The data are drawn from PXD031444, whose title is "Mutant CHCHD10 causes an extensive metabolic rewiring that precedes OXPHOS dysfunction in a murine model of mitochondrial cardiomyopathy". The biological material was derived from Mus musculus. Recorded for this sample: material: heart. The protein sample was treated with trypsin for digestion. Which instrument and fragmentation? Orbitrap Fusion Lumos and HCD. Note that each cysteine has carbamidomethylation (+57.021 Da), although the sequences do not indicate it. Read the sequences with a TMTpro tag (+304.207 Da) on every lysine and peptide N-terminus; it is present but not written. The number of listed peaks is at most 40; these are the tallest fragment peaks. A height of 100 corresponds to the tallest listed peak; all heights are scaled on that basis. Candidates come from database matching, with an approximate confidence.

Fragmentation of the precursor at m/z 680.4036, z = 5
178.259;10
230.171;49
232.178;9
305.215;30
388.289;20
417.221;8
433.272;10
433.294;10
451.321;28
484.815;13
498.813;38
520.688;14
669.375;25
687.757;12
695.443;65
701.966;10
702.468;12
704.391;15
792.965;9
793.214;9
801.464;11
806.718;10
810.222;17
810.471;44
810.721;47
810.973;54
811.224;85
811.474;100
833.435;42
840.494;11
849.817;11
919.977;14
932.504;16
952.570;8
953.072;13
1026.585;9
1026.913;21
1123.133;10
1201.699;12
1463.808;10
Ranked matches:
1. QKMPEDGLSEDKKPFK 90%
Elemental formula: C122[13C]35H258N26[15N]10O42S
Theoretical neutral mass: 3396.9758 Da
Explained intensity: 29%
From protein: Caldesmon 1 (Cald1, E9QA15)
Position in protein: 596-611
Protein's organism: Mus musculus
Measured neutral mass: 3396.982 Da
Order taken from the database: P4-D6, G7-D11, P14-F15
Peak annotations:
178.259;10 unknown
230.171;49 unknown
232.178;9 unknown
305.215;30 whole tag
388.289;20 unknown
417.221;8 unknown
433.272;10 b1
433.294;10 b2++
451.321;28 y1
484.815;13 unknown
498.813;38 b3++
520.688;14 y5+++
669.375;25 b6++
687.757;12 y10+++
695.443;65 y3
701.966;10 unknown
702.468;12 unknown
704.391;15 unknown
792.965;9 unknown
793.214;9 unknown
801.464;11 y13+++
806.718;10 unknown
810.222;17 unknown
810.471;44 unknown
810.721;47 unknown
810.973;54 unknown
811.224;85 unknown
811.474;100 unknown
833.435;42 unknown
840.494;11 unknown
849.817;11 unknown
919.977;14 b11++
932.504;16 unknown
952.570;8 unknown
953.072;13 unknown
1026.585;9 unknown
1026.913;21 unknown
1123.133;10 unknown
1201.699;12 y13++
1463.808;10 unknown